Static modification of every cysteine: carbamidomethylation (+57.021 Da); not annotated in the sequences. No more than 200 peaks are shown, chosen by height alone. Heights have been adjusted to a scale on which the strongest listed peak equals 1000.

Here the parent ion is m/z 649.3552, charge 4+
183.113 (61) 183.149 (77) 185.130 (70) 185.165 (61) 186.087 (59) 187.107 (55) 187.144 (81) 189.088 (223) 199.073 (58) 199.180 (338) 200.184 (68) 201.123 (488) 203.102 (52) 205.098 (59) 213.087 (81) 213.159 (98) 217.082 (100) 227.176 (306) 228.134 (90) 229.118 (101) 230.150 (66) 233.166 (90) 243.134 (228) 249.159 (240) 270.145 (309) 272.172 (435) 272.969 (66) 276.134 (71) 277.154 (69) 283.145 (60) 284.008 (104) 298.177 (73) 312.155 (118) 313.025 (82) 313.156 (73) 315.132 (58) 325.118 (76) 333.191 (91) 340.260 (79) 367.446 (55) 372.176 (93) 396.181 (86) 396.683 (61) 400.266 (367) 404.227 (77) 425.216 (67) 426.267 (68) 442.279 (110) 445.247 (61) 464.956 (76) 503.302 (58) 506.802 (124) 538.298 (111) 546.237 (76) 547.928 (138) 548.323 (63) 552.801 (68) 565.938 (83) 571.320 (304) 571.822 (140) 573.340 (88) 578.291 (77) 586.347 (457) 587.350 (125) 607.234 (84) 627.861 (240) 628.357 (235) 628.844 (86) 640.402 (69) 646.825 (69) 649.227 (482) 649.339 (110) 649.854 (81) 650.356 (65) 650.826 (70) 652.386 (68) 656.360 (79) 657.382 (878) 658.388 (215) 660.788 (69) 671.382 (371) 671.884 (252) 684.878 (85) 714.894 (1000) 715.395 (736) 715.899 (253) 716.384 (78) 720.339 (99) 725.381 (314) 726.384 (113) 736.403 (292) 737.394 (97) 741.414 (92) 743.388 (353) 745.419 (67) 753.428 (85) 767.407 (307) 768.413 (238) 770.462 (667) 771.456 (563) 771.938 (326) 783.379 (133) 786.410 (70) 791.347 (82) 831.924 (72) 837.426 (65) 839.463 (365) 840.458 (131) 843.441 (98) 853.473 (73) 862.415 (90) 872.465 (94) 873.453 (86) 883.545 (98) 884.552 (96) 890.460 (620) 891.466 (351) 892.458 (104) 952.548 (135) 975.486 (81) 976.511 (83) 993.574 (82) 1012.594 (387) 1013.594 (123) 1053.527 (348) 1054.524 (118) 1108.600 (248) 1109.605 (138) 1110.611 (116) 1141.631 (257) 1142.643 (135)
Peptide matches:
* DTTKPISFYLSSLEELLAWKPR, high
PTMs: none | Calculated mass: 2593.3792 Da | Error: +4.8 ppm | Cleavages seen: 16 of 21 | Species: Homo sapiens | Neutral mass: 2593.392 Da | Order not shown by the fragments: D1-T2, T3-I6, P21-R22
Annotated peaks: 183.113 internal IS-H2O; 189.088 a2; 199.073 b2-H2O; 199.180 internal LL-CO; 200.184 internal LL-CO iso1; 201.123 internal IS; 203.102 internal TT; 217.082 b2; 227.176 internal LL; 230.150 internal TK; 243.134 internal LE; 249.159 internal YL-CO; 272.172 y2; 277.154 internal YL; 298.177 internal PIS; 372.176 internal LEE; 400.266 y3; 442.279 y7++; 445.247 internal PISF; 506.802 y8++; 571.320 y9++; 571.822 y9++ iso1; 586.347 y4; 587.350 y4 iso1; 627.861 y10++; 628.357 y10++ iso1; 656.360 b6; 657.382 y5; 658.388 y5 iso1; 671.382 y11++; 671.884 y11++ iso1; 714.894 y12++; 715.395 a7; 725.381 b7-H2O; 726.384 b7-H2O iso1; 743.388 b7; 753.428 y6-NH3; 770.462 y6; 783.379 b14-NH3++; 872.465 b8-H2O; 883.545 y7; 884.552 y7 iso1; 890.460 b8; 891.466 b8 iso1; 1012.594 y8; 1013.594 y8 iso1; 1053.527 b9; 1054.524 b9 iso1; 1141.631 y9; 1142.643 y9 iso1

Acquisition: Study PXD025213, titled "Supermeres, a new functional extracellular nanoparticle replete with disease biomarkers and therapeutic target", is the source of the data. Species: Homo sapiens. Proteins were subjected to digestion with trypsin. Acquired on Q Exactive Plus with HCD.